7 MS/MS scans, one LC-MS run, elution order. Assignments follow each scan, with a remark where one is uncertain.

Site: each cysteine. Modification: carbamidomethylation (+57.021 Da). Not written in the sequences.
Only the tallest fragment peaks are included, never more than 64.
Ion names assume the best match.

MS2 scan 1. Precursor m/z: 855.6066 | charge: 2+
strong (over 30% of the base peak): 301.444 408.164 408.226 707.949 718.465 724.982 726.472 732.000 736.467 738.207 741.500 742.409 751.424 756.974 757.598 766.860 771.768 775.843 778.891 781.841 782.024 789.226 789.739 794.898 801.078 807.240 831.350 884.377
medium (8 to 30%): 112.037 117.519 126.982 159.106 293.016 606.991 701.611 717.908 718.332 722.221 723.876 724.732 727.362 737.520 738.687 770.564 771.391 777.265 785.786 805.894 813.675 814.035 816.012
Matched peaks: nothing assigned
Ranked matches: unknown
Observed mass: 1709.199 Da

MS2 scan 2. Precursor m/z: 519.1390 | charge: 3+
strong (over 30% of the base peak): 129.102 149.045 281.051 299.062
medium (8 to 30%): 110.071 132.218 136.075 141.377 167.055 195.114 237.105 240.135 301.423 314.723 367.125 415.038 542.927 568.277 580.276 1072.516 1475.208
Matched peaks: nothing assigned
Ranked matches: unassigned
Observed mass: 1554.395 Da

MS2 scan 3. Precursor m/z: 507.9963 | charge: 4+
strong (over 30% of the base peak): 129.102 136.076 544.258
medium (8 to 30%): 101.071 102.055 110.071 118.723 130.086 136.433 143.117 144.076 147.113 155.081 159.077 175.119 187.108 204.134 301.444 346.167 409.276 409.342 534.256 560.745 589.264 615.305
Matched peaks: nothing assigned
Ranked matches: no reliable match
Observed mass: 2027.956 Da

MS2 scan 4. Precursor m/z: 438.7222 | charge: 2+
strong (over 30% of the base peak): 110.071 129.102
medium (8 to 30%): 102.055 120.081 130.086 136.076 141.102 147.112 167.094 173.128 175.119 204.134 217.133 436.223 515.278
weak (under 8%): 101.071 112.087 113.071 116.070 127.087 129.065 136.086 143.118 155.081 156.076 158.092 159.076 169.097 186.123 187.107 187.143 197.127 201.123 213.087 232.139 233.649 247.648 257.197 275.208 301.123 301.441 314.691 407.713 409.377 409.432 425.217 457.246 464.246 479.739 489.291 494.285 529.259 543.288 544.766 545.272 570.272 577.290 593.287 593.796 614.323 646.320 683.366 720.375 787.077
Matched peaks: nothing assigned
Ranked matches: none found
Observed mass: 875.430 Da

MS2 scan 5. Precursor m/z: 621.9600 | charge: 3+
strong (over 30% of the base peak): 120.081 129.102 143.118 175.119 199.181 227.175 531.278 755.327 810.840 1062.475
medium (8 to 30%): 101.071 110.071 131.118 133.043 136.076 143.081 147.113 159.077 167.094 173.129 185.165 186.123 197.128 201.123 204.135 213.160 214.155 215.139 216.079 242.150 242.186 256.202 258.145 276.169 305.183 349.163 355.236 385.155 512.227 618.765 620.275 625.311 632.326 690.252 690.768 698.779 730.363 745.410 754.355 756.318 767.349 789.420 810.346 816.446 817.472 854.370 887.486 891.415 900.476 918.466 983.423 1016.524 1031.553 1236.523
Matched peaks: nothing assigned
Ranked matches: none found
Observed mass: 1862.858 Da

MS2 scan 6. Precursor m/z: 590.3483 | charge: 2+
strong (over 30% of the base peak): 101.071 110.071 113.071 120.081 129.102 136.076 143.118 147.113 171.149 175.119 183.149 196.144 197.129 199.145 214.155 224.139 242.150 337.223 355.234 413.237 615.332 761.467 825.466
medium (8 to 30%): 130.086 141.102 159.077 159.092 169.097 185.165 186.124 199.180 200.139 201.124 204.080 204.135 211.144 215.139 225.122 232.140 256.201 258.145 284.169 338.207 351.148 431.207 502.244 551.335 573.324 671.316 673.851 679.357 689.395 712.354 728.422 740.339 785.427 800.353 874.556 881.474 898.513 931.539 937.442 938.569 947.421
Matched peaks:
y1 +K 147.113
y2 +H 284.169
y3 +M(ox) 431.207
y4 +A 502.244
y5 +L 615.332
y7 +PL 825.466
y7++ 413.237
b2 +QL 242.150
b3 +L 355.234
y1-H2O 129.102
y1-NH3 130.086
y7-CH4SO 761.467
y8-CH4SO 874.556
b2-H2O 224.139
b2-NH3 225.122
b3-H2O 337.223
b3-NH3 338.207
a1 101.071
a2 214.155
int(PLLAM(ox)H) 679.357
Imm-H 110.071
Ranked matches:
  QLLPLLAM(ox)HK, high
Calculated mass: 1178.6846 Da | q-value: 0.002 | Source protein: Tartrate-resistant acid phosphatase type 5 (ACP5, F6WFF6) | Observed mass: 1178.682 Da | Residues the ladder does not order: Q1-L2, P4-L5

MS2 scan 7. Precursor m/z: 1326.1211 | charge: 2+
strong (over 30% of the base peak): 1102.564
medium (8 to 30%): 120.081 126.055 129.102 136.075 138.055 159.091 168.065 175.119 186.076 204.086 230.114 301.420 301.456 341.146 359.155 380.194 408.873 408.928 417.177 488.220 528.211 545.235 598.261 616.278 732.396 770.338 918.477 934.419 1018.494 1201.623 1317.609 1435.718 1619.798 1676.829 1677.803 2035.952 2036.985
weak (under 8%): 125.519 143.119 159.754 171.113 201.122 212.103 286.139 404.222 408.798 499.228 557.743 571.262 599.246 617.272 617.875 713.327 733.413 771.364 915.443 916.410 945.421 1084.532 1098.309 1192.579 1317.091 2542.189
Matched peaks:
y1 +R 175.119
y4 +TGA 404.222
y8 732.396
y9 +W 918.477
y11 +PS 1102.564
y12 +V 1201.623
y14 +SF 1435.718
y16 +PS 1619.798
y17 +G 1676.829
y20 +PDF 2035.952
y20++ 1018.494
b2 +QT 230.114
b3 +E 359.155
b4 +W 545.235
b5 +A 616.278
b6 +P 713.327
y11-H2O 1084.532
b2-H2O 212.103
b3-H2O 341.146
b4-NH3 528.211
b5-H2O 598.261
b5-NH3 599.246
prec-NH3++ 1317.609
int(TV) 201.122
int(TEW) 417.177
int(PSWGA) 499.228
Imm-F 120.081
Imm-W 159.091
Ranked matches:
  QTEWAPDFGPSSFVPSWGATVTGAR, fairly high
Calculated mass: 2650.2452 Da | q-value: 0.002 | Source protein: Formimidoyltransferase-cyclodeaminase (FTCD, A0A9L0R6P5) | Observed mass: 2650.228 Da | Residues the ladder does not order: Q1-T2, D7-F8, P10-S11, S12-F13, P15-S16, G18-V21, T22-A24

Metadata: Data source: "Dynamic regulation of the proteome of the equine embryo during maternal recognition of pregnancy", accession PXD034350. Source organism: Equus caballus. The study examines how the proteome and transcriptome of the equine embryo change during maternal recognition of pregnancy. Embryos were collected by uterine flushing from mares on days 10 to 13 after ovulation, and proteins were compared mainly between small (≤5 mm) and large (≥7 mm) embryos. The proteins had been digested by trypsin. Run on Q Exactive HF, fragmented with HCD.